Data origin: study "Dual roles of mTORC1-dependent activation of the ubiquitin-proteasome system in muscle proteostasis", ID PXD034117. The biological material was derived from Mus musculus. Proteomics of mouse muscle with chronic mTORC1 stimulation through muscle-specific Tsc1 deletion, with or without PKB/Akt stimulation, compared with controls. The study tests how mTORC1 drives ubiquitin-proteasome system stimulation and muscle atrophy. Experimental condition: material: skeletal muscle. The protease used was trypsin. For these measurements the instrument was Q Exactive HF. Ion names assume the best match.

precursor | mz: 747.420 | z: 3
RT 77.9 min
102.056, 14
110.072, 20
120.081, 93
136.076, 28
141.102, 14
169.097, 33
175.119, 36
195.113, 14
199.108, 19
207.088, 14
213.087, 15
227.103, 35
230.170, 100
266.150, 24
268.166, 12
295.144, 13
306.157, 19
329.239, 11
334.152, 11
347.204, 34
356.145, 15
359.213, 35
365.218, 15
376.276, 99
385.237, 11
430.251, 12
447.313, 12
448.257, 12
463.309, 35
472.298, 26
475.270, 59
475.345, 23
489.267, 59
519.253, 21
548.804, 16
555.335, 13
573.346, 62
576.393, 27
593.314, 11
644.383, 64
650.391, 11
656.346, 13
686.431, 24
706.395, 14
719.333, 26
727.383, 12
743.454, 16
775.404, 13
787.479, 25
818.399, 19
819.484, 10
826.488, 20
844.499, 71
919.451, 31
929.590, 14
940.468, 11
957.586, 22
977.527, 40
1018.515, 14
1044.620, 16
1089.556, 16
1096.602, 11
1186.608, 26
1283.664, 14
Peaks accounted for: 102.056: imm E, 175.119: y1, 230.170: whole tag, 266.150: int(PPA), 268.166: int(GLP), 347.204: y3, 359.213: b1, 365.218: int(GLPP), 472.298: b2, 519.253: y5, 555.335: b3-H2O, 573.346: b3, 686.431: b4, 719.333: y7, 727.383: y15(2+), 787.479: b5, 818.399: y8, 826.488: b6-H2O, 844.499: b6, 919.451: y9, 929.590: a7, 957.586: b7, 1018.515: y10, 1089.556: y11, 1186.608: y12, 1283.664: y13
Leading candidate: (tmt)-ELTITGLPPAVTVAEGDTAR
Posterior probability: 99%
Other possibilities: none in contention
Modified residues: a TMT 6/10/11-plex tag on the N-terminus
Molecular formula: C95[13C]4H167N24[15N]O33
Explained intensity: 43%
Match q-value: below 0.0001
From protein: Papilin (Papln, Q9EPX2)
Location: 1132-1151
Organism: Mus musculus
Neutral mass: 2239.238 Da
Order not shown by the fragments: A14-E15, G16-D17, T18-A19
Looks chimeric with: (tmt)-YAELLVSQGVVNQPEYEEEISK(tmt) [z=4] - 376.276: y1, 463.309: y2, 576.393: y3, 593.314: b3, 706.395: b4, 819.484: b5